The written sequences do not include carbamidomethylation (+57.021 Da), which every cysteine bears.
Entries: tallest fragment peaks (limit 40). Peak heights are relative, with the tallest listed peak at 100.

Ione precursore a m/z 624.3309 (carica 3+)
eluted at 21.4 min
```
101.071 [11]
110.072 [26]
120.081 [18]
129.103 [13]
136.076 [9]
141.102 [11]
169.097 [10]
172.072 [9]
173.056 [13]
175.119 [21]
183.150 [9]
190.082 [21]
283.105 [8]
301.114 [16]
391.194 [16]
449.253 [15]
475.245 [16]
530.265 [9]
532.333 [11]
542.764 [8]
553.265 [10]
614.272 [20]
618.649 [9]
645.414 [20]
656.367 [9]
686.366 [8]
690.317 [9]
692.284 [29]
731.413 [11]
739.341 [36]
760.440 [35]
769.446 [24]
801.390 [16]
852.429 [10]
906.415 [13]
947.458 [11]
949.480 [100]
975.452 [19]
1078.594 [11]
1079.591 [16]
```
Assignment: KGEEIVLPVTIGEDTRD, 0.90
Modifications: none | Calculated mass: 1869.9684 Da | Intensity explained: 17% | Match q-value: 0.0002 | Protein's organism: Vibrio cholerae | Order not shown by the fragments: K1-V6, P8-V9, T10-I11, G12-D14, T15-D17
Fragment ions: 692.284: y6, 769.446: b7, 391.194: y3, 906.415: y8, 169.097: b2-17, 618.649: p-17^3+, 656.367: b6, 542.764: y10-18^2+

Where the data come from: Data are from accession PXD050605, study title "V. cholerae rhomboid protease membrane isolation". The biological material was derived from Vibrio cholerae O1 biovar El Tor str. N16961. Sample details: strain: N16961; material: membrane fraction; fraction: gel band 10. The digesting enzyme was trypsin. Mass spectrometer: Orbitrap Fusion Lumos.